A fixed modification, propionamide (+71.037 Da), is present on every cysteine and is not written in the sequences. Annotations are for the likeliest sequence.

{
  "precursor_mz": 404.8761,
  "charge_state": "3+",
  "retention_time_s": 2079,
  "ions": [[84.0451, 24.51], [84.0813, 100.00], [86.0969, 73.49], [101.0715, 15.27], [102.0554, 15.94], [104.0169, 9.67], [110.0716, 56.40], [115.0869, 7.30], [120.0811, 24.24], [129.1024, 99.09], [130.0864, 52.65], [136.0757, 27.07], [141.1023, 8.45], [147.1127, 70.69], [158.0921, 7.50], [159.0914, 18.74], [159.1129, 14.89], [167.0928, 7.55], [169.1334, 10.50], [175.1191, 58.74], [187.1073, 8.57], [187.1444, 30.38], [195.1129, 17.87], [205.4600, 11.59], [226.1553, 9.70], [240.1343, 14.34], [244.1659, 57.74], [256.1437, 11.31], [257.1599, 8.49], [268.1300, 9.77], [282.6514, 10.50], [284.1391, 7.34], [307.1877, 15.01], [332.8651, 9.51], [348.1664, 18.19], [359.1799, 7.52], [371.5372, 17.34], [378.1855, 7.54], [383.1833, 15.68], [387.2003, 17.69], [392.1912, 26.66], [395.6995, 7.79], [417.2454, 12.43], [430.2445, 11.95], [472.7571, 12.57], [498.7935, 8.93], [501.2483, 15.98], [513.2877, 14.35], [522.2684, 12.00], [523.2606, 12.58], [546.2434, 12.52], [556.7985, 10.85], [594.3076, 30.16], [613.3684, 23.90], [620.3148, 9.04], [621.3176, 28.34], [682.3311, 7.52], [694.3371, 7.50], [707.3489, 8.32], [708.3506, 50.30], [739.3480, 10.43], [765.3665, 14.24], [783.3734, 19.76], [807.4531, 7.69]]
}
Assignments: 84.0451 is imm(E-H2O), 84.0813 is imm(K-NH3), 102.0554 is imm(E), 110.0716 is imm(H), 129.1024 is y1-H2O, 130.0864 is y1-NH3, 147.1127 is y1, 159.0914 is imm(W), 378.1855 is b3-NH3, 383.1833 is b7-H2O++, 387.2003 is RTE internal, 392.1912 is b7++, 430.2445 is y3, 682.3311 is b6, 765.3665 is b7-H2O, 783.3734 is b7
Best hit: HRTETGTPWK
Match confidence: good
Mods: none
Molecular formula: C53H81N17O16
Calculated mass: 1211.6047 Da
Precursor mass error: +1.4 ppm
Intensity explained: 40%
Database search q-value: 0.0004
Protein match: Oxysterol-binding protein-related protein 11 (OSBPL11, Q9BXB4)
Residues: 710-719

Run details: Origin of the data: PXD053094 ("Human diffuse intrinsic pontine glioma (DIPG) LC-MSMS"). organism=Homo sapiens. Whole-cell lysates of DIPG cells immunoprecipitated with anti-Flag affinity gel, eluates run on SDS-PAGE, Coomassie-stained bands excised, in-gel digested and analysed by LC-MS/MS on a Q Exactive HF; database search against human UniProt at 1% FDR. Experimental condition: material: anti-Flag immunoprecipitate from whole-cell lysate; extract: Flag affinity pull-down, SDS-PAGE gel bands. The peptides come from proteins digested with trypsin. The measurements used Q Exactive HF as the mass spectrometer and HCD for fragmentation.